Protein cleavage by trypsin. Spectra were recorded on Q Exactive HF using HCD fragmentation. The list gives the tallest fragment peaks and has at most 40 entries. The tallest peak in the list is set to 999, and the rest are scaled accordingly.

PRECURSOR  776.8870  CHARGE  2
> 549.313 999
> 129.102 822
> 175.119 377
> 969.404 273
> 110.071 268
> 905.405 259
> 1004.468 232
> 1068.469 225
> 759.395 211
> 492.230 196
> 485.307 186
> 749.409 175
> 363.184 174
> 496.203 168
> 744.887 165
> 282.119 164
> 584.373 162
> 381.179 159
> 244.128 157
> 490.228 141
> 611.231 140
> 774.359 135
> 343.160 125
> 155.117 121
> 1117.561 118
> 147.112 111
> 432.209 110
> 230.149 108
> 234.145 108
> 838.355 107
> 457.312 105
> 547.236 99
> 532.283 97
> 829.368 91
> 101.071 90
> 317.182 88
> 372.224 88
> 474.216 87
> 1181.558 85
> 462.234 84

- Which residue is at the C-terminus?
  K (lysine).

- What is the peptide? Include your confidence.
  KTAALVMNIDDM[Oxidation]SK
Certainty: confident, 99%
Other contenders: -

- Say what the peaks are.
  y1-H2O 129.102
y1 147.112
b2 230.149
y2 234.145
internal TAA 244.128
y3-CH4SO 317.182
internal NID 343.160
b4 372.224
y3 381.179
y4-CH4SO 432.209
a5 457.312
b5 485.307
y4 496.203
y5-CH4SO 547.236
b6 584.373
y5 611.231
p-CH4SO 2+ 744.887
y7-CH4SO 774.359
y7 838.355
y8-CH4SO 905.405
y8 969.404
y9-CH4SO 1004.468
y9 1068.469
y10 1181.558